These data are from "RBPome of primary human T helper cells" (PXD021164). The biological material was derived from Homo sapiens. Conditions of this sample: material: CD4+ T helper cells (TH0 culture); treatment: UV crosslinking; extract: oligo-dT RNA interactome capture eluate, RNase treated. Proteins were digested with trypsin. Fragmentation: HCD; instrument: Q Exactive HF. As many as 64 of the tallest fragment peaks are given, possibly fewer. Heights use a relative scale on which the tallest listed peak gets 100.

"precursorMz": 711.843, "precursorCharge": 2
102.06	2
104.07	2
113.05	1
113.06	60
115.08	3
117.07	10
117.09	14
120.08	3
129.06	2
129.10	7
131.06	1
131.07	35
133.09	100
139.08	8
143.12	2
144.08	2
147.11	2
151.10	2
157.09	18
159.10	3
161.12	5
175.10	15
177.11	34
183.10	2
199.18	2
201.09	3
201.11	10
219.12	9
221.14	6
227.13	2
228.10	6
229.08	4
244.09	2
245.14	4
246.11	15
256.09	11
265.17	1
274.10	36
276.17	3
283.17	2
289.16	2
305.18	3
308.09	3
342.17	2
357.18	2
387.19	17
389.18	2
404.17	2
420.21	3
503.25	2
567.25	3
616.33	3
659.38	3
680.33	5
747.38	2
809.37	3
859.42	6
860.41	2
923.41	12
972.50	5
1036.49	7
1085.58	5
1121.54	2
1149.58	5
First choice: [+57.0215]-SELLNELM[+15.9949]DSAK - uncertain; SE[+57.0215]LLNELM[+15.9949]DSAK - outside chance
Assigned peaks (top candidate):
* 147.11 = y1
* 305.18 = y3
* 420.21 = y4
* 567.25 = y5
* 680.33 = y6
* 809.37 = y7
* 923.41 = y8
* 1036.49 = y9
* 1149.58 = y10
* 274.10 = b2
* 387.19 = b3
* 129.10 = y1-H2O
* 503.25 = y5-CH4SO
* 616.33 = y6-CH4SO
* 972.50 = y9-CH4SO
* 1085.58 = y10-CH4SO
* 256.09 = b2-H2O
* 117.07 = a1
* 246.11 = a2
* 357.18 = internal LNE
* 102.06 = imm E